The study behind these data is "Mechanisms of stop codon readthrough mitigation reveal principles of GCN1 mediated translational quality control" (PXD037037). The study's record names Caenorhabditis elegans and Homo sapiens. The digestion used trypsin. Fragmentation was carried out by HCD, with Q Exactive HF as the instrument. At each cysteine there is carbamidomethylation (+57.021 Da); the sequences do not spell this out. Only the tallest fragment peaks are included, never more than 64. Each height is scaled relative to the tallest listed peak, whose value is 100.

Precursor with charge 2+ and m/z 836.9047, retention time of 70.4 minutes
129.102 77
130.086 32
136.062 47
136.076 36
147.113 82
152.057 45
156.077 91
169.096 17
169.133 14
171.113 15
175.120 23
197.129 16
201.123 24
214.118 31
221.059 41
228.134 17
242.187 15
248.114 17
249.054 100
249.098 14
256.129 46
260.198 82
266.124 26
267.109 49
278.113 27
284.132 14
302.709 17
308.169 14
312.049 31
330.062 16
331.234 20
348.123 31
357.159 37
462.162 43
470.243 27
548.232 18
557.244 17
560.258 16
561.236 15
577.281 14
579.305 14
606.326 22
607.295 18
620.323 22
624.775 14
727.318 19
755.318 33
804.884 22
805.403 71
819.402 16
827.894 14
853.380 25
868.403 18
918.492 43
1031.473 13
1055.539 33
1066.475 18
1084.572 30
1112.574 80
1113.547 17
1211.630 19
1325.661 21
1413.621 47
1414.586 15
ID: not identified